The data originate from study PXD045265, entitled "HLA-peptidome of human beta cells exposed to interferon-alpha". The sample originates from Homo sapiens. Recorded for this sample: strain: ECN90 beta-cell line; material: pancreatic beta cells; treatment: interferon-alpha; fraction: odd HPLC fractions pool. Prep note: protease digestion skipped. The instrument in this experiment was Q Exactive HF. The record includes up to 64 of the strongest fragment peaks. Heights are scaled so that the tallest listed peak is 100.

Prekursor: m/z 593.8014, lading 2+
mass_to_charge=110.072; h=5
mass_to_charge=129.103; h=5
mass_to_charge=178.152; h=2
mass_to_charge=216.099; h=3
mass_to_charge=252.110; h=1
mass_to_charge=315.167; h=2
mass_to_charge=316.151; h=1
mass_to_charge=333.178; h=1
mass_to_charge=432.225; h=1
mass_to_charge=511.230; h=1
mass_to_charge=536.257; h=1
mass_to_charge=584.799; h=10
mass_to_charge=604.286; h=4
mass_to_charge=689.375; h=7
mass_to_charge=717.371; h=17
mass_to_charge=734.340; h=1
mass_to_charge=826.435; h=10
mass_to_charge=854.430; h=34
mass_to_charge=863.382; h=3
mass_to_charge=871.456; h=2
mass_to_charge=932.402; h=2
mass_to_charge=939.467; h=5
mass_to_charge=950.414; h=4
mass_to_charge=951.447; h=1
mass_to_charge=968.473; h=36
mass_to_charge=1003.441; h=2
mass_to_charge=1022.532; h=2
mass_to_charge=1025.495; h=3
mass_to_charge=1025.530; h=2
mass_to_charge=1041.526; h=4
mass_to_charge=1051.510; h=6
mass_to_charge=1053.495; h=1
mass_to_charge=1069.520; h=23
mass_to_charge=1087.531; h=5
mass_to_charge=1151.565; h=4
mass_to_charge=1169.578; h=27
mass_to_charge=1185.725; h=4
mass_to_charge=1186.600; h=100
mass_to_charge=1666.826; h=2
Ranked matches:
  REFGNLHNTV (confidence 99%)
PTMs: none
Calculated mass: 1185.5891 Da
Matched intensity: 78%
Source protein: Ubiquitin carboxyl-terminal hydrolase 24 (USP24, Q9UPU5)
Position in protein: 2335-2344
Protein's organism: Homo sapiens
Order not shown by the fragments: R1-N5
Marked peaks: immonium H = 110.07; internal-NT = 216.10; internal-HN = 252.11; y3-H2O = 315.17; y3-NH3 = 316.15; y3 = 333.18; internal-FGNL = 432.23; prec-H2O^2 = 584.80; b5 = 604.29; a6 = 689.38; b6 = 717.37; a7 = 826.44; b7 = 854.43; b8-NH3 = 951.45; b8 = 968.47; a9 = 1041.53; b9-H2O = 1051.51; b9 = 1069.52; prec = 1186.60